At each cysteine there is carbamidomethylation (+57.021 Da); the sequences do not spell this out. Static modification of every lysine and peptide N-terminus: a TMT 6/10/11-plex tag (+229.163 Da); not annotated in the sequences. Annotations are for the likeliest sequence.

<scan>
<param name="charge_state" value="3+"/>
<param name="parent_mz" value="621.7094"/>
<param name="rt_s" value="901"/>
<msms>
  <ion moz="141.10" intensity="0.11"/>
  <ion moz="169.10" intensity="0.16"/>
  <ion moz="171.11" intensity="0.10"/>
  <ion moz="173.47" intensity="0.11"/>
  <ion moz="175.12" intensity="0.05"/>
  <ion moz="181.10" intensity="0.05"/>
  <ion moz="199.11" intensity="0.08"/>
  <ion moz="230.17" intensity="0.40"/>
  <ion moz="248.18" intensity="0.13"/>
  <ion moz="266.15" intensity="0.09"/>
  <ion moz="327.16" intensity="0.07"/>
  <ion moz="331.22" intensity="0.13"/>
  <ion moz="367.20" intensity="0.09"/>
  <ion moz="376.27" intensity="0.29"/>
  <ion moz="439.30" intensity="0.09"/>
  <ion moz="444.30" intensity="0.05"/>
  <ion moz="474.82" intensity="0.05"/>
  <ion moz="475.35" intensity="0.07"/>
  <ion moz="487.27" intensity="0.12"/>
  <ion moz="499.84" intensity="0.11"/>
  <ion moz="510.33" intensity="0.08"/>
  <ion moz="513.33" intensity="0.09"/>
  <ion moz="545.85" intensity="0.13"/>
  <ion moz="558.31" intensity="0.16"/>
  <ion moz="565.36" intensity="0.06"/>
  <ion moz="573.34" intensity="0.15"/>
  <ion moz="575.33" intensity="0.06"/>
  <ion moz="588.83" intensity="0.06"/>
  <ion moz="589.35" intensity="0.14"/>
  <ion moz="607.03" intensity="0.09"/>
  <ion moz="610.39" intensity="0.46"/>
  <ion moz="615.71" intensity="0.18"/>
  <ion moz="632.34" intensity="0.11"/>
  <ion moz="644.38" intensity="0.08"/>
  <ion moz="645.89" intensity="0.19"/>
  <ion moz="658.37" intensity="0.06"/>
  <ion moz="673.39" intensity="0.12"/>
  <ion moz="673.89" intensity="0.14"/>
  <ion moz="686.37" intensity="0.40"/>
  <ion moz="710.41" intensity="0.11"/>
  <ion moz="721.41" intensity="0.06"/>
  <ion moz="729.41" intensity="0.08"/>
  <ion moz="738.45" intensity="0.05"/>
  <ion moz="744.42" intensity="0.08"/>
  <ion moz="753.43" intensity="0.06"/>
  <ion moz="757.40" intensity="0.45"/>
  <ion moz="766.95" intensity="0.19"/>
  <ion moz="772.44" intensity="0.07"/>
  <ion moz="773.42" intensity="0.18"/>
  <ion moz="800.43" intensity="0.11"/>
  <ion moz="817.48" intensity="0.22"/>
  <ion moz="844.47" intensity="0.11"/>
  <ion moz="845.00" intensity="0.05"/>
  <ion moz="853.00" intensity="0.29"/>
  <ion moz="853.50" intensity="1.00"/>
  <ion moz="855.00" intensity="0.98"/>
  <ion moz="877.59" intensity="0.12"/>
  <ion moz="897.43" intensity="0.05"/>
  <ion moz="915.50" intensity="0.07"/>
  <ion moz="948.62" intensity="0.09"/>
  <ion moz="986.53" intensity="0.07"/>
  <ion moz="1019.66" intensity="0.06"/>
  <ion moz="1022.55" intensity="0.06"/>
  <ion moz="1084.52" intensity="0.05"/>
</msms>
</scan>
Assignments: 376.27 -> y1 +K | 877.59 -> y4 +SGK | 439.30 -> y4++ | 948.62 -> y5 +A | 474.82 -> y5++ | 1019.66 -> y6 +A | 510.33 -> y6++ | 545.85 -> y7++ +A | 645.89 -> y9++ +AE | 710.41 -> y10++ +E | 766.95 -> y11++ +L | 331.22 -> b1 +T | 444.30 -> b2 +L | 573.34 -> b3 +E | 644.38 -> b4 +A | 773.42 -> b5 +E | 915.50 -> b7 +AA | 986.53 -> b8 +A | 744.42 -> b11++ +SGK | 615.71 -> precursor-H2O+++ | 230.17 -> intact tag
Match: TLEAEAAASGKK (prob. 99%)
Mods: only the fixed ones | Backbone bonds with an ion: 9 of 11 | Source protein: Uncharacterized protein (CTHT_0006440, G0RYE8) | Location: 252-263 | Taxon: Chaetomium thermophilum | Precursor neutral mass: 1862.106 Da

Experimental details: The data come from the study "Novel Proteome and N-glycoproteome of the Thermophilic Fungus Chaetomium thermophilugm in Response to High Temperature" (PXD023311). Species of origin: Thermochaetoides thermophila. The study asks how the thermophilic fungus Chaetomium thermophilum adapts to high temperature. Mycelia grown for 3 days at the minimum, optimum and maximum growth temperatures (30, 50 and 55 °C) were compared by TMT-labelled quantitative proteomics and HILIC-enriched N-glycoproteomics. Sample details: strain: CGMCC 3.17990; material: mycelium; medium: CCM medium; time: 3 days growth; temperature: 30, 50 and 55 °C mixed in one TMT set; fraction: 2. Digestion enzyme: trypsin. Acquired on Q Exactive Plus with HCD.